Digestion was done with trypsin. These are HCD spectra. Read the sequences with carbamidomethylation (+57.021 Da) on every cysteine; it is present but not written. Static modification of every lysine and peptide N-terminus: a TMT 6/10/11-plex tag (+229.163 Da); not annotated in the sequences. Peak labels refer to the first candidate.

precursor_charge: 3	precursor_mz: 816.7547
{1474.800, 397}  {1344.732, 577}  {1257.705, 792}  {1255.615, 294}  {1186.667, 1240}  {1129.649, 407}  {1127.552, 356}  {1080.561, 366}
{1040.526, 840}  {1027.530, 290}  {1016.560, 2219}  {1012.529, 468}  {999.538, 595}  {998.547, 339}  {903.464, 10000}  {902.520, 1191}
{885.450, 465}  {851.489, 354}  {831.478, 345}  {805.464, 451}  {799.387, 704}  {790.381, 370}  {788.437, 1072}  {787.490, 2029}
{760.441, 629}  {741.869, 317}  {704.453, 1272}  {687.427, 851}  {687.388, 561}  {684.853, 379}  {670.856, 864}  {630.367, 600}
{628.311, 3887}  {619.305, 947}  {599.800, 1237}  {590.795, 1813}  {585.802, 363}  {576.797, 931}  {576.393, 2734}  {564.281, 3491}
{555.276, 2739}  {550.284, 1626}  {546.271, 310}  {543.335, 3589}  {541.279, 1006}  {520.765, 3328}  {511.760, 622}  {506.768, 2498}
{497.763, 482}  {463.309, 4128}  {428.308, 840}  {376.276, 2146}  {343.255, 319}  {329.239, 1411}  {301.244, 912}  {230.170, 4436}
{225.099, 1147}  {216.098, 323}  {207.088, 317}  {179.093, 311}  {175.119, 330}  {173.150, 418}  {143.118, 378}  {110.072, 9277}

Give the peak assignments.
110.072: imm. H
207.088: internal-HS-H2O
216.098: internal-SAG
225.099: internal-HS
230.170: tag ion
301.244: a(1)
329.239: b(1)
376.276: y(1)
428.308: b(2)
463.309: y(2)
511.760: b(8)-H2O^2
520.765: b(8)^2
543.335: b(3)
555.276: b(9)-H2O^2
564.281: b(9)^2
576.393: y(3)
590.795: b(10)-H2O^2
599.800: b(10)^2
619.305: b(11)-H2O^2
628.311: b(11)^2
630.367: b(4)
684.853: b(12)^2
687.388: b(5)
687.427: y(4)-NH3
704.453: y(4)
741.869: b(13)^2
760.441: a(6)
787.490: y(5)-CH4SO
788.437: b(6)
790.381: b(14)-H2O^2
799.387: b(14)^2
851.489: y(5)
885.450: b(7)-H2O
902.520: y(6)-CH4SO
903.464: b(7)
1012.529: a(8)
1016.560: y(7)-CH4SO
1040.526: b(8)
1080.561: y(7)
1127.552: b(9)
1129.649: y(8)-CH4SO
1186.667: y(9)-CH4SO
1255.615: b(11)
1257.705: y(10)-CH4SO
1344.732: y(11)-CH4SO

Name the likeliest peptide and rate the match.
VVDSGTDHSAGINDM[Oxidation]QLSK [99%]

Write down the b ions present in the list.
b1, b2, b3, b4, b5, b6, b7, b8, b9, b10, b11, b12, b13 and b14.